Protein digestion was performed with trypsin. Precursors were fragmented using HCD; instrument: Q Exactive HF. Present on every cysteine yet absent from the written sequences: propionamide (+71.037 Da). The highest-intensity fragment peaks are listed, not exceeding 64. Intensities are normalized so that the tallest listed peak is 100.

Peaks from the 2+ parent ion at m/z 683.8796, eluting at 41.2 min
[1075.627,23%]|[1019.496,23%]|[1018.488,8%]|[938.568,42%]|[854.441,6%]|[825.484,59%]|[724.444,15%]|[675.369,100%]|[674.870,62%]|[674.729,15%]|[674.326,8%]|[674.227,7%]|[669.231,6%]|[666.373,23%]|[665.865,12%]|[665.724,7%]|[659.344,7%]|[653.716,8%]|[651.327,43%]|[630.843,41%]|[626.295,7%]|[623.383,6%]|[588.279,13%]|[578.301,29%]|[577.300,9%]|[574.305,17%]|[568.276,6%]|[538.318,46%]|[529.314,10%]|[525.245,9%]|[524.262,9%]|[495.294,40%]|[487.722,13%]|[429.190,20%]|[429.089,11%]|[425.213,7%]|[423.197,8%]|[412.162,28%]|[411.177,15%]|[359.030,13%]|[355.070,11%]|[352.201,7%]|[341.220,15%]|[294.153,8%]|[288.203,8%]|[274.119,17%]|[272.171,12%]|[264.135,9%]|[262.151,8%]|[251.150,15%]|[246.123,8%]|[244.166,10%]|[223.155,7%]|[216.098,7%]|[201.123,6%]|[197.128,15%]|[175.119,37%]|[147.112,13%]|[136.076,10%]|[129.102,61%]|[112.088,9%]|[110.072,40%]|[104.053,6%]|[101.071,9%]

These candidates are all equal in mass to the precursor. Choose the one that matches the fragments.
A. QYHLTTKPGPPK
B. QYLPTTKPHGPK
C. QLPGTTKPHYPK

It's A: QYHLTTKPGPPK. Match counts for b and y ions: 11 for A, 4 for B and 2 for C.

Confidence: near certain
Interpreted peaks: prec-NH3^2 675.37, prec-H2O^2 674.87, y1-H2O 129.10, y8 825.48, y10^2 538.32, y9 938.57, y5 495.29, immonium H 110.07, b3-NH3 412.16, y10 1075.63, b3 429.19, b2-H2O 274.12, b3-H2O 411.18, internal-HL 251.15, y3 341.22, y7 724.44, y1 147.11, y2 244.17, y10-H2O^2 529.31, immonium Y 136.08, b4-H2O 524.26, b4-NH3 525.25, a2 264.14, a1 101.07, internal-HL-CO 223.16, b5-NH3 626.30, internal-HLT 352.20, y6 623.38